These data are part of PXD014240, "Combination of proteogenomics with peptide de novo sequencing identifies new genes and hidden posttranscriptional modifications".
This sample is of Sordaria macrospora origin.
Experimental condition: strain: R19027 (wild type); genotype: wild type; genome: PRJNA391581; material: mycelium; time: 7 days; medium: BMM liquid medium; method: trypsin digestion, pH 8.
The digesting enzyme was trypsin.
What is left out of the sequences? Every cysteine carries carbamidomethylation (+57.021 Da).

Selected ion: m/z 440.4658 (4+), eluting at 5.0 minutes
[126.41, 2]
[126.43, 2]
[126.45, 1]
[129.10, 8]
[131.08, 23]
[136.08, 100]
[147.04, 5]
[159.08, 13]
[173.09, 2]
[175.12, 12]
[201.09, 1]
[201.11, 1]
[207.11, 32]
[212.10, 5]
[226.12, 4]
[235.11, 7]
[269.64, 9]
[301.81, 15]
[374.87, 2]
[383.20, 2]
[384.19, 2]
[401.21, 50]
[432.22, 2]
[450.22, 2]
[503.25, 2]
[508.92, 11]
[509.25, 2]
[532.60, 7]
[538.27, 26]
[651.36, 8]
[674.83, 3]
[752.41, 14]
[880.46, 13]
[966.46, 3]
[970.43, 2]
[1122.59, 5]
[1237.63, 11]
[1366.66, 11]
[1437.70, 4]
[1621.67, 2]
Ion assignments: {"175.12": "y1", "401.21": "y3", "201.11": "y3++", "538.27": "y4", "269.64": "y4++", "651.36": "y5", "752.41": "y6", "880.46": "y7", "1122.59": "y9", "374.87": "y9+++", "1237.63": "y10", "1366.66": "y11", "1437.70": "y12", "508.92": "y13+++", "532.60": "y14+++", "235.11": "b2", "383.20": "y3-H2O", "384.19": "y3-NH3", "432.22": "y7-NH3++", "674.83": "y11-H2O++", "207.11": "a2", "131.08": "int AS-CO", "159.08": "int AS", "173.09": "int AE-CO", "201.09": "int AE", "136.08": "Imm-Y"}
Shortlist:
1) YASAEDNKQTIHPER - 99%
Mods: none
Formula: C74H115N23O27
Error: +0.5 ppm
Matched intensity: 88%
Bonds covered: 12 of 14
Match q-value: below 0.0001
From protein: Uncharacterized protein (SMACR_06091, A0A8S8ZSS7)
Location: 207-221
Organism: Sordaria macrospora
Observed mass: 1757.834 Da